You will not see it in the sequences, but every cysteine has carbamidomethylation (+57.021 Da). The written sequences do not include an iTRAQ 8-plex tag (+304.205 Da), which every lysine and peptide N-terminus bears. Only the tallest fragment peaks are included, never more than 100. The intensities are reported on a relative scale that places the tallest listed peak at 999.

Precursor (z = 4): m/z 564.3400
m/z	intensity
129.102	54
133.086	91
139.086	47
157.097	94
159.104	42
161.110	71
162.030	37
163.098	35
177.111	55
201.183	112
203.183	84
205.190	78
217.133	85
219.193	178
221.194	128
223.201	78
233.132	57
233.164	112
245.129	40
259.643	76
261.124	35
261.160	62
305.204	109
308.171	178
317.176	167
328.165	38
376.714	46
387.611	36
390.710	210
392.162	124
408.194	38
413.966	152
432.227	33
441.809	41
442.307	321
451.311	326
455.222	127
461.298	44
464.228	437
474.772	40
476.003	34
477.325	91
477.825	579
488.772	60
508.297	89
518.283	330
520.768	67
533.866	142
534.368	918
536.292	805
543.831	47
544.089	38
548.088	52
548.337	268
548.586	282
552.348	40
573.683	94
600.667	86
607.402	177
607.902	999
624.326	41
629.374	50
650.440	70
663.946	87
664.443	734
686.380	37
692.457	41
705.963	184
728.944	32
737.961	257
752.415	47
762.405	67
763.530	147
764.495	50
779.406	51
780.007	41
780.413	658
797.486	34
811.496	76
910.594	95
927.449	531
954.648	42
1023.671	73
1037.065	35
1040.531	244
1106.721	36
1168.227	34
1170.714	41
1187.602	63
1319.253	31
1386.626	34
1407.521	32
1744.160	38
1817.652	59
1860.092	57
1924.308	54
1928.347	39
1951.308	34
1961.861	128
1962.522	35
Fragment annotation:
ion	m/z
int(PF-CO)	217.133
int(M[Oxidation]L-CO)	233.132
int(LF-CO)	233.164
int(PF)	245.129
int(M[Oxidation]L)	261.124
int(LF)	261.160
int(PFM[Oxidation])	392.162
int(FM[Oxidation]L)	408.194
y2++	442.307
y1+	451.311
y3++	477.825
a3+	508.297
b3-H2O+	518.283
y4++	534.368
b3+	536.292
parent-CH4SO++++	548.337
parent-CH4SO++++ iso1	548.586
y9+++	573.683
y5++	607.902
y6++	664.443
y7-CH4SO++	705.963
y7++	737.961
a5+	752.415
b5-H2O+	762.405
int(FLAK)	764.495
b5+	780.413
y8++	811.496
b6+	927.449
y3+	954.648
b7+	1040.531
b8+	1187.602
First choice: SGSPFM[Oxidation]LFLAKK [very high, 99%]
Monoisotopic mass: 2253.3323 Da
Mass error: -0.6 ppm
Explained intensity: 62%
Bonds covered: 9 of 11
Order not shown by the fragments: S1-S3

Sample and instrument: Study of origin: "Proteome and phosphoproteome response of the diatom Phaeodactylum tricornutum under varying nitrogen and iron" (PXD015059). Material from Phaeodactylum tricornutum was analysed. Recorded for this sample: material: cells; fraction: fraction 3. Measurements were performed with LTQ Orbitrap Velos as the instrument.